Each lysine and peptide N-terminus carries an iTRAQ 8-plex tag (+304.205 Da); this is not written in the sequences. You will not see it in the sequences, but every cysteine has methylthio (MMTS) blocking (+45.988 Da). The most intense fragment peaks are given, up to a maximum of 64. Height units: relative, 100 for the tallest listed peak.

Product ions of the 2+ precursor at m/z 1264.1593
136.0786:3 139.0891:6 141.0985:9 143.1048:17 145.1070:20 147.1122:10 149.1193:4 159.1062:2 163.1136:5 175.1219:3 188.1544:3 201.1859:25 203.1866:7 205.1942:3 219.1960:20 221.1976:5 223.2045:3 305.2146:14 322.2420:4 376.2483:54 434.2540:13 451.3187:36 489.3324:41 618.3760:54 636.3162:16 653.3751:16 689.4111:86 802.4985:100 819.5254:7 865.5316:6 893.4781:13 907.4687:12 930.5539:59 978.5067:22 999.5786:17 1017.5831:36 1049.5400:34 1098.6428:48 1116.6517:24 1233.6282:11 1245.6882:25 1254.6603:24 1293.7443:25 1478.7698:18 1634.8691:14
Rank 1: ESDTGLAAPSQWDLVSDK (99%)
Modified residues: only the fixed ones; Molecular formula: C96[13C]14H175N27[15N]2O38; Theoretical neutral mass: 2526.3063 Da; Share of listed intensity explained: 20%; Bonds covered: 9 of 17; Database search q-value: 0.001; Neutral mass: 2526.304 Da; Order not shown by the fragments: S2-D3, T4-L6, P9-S10, Q11-D13, L14-V15, S16-D17
Explained peaks:
- 305.21: cleaved tag
- 434.25: b1
- 451.32: y1
- 636.32: b3
- 653.38: y3
- 865.53: y5
- 907.47: b6
- 978.51: b7
- 1049.54: b8
- 1233.63: b10
- 1478.77: y10

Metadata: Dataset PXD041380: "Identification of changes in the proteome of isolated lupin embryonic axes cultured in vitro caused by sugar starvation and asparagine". Species listed for the study: Lupinus albus and Lupinus mutabilis. Sample conditions: material: embryonic axes; time: 96 h in vitro culture; medium: Heller medium. Proteins were digested with trypsin. Note that the instrument was Q Exactive.